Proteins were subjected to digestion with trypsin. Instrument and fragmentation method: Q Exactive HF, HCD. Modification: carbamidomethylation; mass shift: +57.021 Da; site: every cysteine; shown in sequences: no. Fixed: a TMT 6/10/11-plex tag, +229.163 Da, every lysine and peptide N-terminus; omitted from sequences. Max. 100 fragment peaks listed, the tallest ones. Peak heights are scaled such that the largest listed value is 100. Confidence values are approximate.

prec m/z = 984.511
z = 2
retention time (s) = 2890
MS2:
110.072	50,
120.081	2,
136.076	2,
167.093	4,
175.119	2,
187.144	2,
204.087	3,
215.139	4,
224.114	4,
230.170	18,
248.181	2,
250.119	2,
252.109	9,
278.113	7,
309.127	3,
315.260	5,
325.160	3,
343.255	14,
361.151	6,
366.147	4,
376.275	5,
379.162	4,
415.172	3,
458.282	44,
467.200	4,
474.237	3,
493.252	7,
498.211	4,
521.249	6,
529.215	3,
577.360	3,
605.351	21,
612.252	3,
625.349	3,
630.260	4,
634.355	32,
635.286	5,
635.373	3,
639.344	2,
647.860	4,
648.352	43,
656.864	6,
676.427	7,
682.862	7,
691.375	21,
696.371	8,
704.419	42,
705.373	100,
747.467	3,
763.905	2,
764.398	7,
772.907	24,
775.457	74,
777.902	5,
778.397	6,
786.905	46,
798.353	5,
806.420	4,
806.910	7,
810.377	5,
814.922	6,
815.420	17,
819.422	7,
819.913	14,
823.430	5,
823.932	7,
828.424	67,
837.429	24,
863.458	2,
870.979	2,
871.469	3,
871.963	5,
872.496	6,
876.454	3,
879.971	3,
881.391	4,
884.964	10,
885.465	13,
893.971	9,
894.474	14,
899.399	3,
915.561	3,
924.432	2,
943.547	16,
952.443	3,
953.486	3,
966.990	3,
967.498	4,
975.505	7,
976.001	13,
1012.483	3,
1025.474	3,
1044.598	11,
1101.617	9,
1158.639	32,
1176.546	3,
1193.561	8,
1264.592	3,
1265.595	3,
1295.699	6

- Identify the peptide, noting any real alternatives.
  - LDFVAPATGGHNYTLY 0.99

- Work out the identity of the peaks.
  {"b12²⁺": 705.373, "b5": 775.457, "b14-H2O²⁺": 828.424, "H immonium": 110.072, "b13²⁺": 786.905, "b2": 458.282, "b11²⁺": 648.352, "b4": 704.419, "b10": 1158.639, "b14²⁺": 837.429, "b3": 605.351, "tag ion": 230.170, "b7": 943.547, "b15²⁺+i": 894.474, "b1": 343.255, "b15-NH3²⁺": 885.465, "precursor-NH3²⁺": 976.001, "b8": 1044.598, "b15-H2O²⁺": 884.964, "b15²⁺": 893.971, "internal HN": 252.109, "b9": 1101.617, "y11": 1193.561, "b12-H2O²⁺": 696.371, "precursor-H2O²⁺": 975.505, "a4": 676.427, "internal NY": 278.113, "internal NYT-H2O": 361.151, "b13-NH3²⁺": 778.397, "b11": 1295.699, "internal PATGGH": 521.249, "a1": 315.260, "b13-H2O²⁺": 777.902, "y6": 810.377, "internal NYT": 379.162, "internal TL": 215.139, "internal HN-CO": 224.114, "a5": 747.467, "y12+i": 1265.595, "y12": 1264.592, "a3": 577.360, "y9": 1025.474, "internal HNY": 415.172, "F immonium": 120.081, "Y immonium": 136.076, "internal NY-CO": 250.119, "b11-H2O²⁺": 639.344, "internal TL-CO": 187.144}

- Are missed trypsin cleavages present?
  None.